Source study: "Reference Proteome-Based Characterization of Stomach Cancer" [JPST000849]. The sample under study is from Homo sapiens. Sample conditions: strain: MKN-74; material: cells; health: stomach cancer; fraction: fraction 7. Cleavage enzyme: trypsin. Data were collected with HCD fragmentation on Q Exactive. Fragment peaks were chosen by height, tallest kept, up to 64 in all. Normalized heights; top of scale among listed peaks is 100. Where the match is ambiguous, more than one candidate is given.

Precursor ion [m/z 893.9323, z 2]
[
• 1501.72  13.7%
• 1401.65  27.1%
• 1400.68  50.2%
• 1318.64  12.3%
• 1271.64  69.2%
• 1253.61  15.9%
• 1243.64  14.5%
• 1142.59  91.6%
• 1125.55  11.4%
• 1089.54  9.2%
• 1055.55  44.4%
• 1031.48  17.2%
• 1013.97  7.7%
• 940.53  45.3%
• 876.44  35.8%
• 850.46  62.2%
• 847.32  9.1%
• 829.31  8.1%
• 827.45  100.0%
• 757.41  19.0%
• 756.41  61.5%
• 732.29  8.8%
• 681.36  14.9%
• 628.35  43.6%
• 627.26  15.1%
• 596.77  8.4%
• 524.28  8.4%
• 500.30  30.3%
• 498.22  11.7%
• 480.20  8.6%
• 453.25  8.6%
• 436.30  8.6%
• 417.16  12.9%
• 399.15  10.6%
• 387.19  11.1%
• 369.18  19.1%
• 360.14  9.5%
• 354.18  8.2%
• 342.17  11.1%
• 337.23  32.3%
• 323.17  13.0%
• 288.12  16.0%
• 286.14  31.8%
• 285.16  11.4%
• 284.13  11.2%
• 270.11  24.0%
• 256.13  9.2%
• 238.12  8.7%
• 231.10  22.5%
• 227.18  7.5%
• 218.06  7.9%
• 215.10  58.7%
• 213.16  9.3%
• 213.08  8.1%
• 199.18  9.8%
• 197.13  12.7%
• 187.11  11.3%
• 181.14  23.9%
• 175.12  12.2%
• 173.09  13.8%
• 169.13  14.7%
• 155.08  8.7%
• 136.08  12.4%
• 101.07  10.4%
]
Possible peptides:
* VDATEESDLAQQYGVR(+6)	0.99
Mods: a heavy SILAC label on R16
Elemental formula: C68[13C]6H117N21O30
Calculated monoisotopic mass: 1785.8477 Da
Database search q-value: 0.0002
From protein: Protein disulfide-isomerase (P4HB, P07237)
Protein positions: 82-97
Organism: Homo sapiens
Interpreted peaks: 101.07 (Q immonium); 136.08 (Y immonium); 155.08 (AT-H2O internal); 173.09 (AT internal); 181.14 (y1); 187.11 (a2); 215.10 (b2); 231.10 (TE internal); 270.11 (DAT-H2O internal); 286.14 (b3); 288.12 (DAT internal); 337.23 (y3); 360.14 (TEE internal); 369.18 (b4-H2O); 387.19 (b4); 417.16 (DATE internal); 498.22 (b5-H2O); 500.30 (y4); 627.26 (b6-H2O); 628.35 (y5); 756.41 (y6); 827.45 (y7); 829.31 (b8-H2O); 847.32 (b8); 940.53 (y8); 1055.55 (y9); 1125.55 (y10-NH3); 1142.59 (y10); 1253.61 (y11-H2O); 1271.64 (y11); 1400.68 (y12); 1501.72 (y13)